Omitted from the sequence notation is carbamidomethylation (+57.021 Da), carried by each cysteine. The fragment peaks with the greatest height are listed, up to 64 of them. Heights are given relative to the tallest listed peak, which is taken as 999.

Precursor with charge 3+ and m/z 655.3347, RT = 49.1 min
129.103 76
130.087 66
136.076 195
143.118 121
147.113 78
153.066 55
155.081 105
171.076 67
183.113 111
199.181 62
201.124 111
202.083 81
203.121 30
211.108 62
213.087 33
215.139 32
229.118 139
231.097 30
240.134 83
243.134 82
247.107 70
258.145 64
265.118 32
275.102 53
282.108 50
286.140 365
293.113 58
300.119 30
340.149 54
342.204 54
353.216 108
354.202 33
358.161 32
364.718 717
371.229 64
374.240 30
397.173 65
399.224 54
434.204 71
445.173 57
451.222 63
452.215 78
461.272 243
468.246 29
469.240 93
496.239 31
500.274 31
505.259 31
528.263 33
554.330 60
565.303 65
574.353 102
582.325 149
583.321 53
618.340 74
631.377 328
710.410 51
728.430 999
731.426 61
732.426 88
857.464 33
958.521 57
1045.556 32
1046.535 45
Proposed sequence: GDLLEVEYSTEPGISNIK
Confidence: near certain
Modifications: none; Elemental formula: C86H138N20O32; Theoretical neutral mass: 1962.9786 Da; Intensity explained: 73%; Cleavages seen: 11 of 17; Source protein: Cancer/testis antigen 55 (CT55, Q8WUE5); Residues: 148-165; Protein's organism: Homo sapiens; Stretches of unproven order: G1-L3, V6-Y8, T10-E11, N16-I17
What each peak is: y1 (147.113); y3 (374.240); y4 (461.272); y5 (574.353); y6 (631.377); y7 (728.430); y7²⁺ (364.718); y9 (958.521); y10 (1045.556); b3 (286.140); b4 (399.224); b5 (528.263); y1-H2O (129.103); y1-NH3 (130.087); a3 (258.145); a4 (371.229); a5 (500.274); internal PG (155.081); internal IS-H2O (183.113); internal IS (201.124); internal SN (202.083); internal TE-H2O (213.087); internal LE-CO (215.139); internal DL (229.118); internal TE (231.097); internal LE (243.134); internal EY-CO (265.118); internal EY-H2O (275.102); internal EY (293.113); internal EVE-H2O (340.149); internal DLL (342.204); internal EVE (358.161); internal PGISN (469.240); internal PGISNI (582.325); immonium Y (136.076)

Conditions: The sample was prepared from Homo sapiens. Protein cleavage by trypsin. Fragmented using HCD.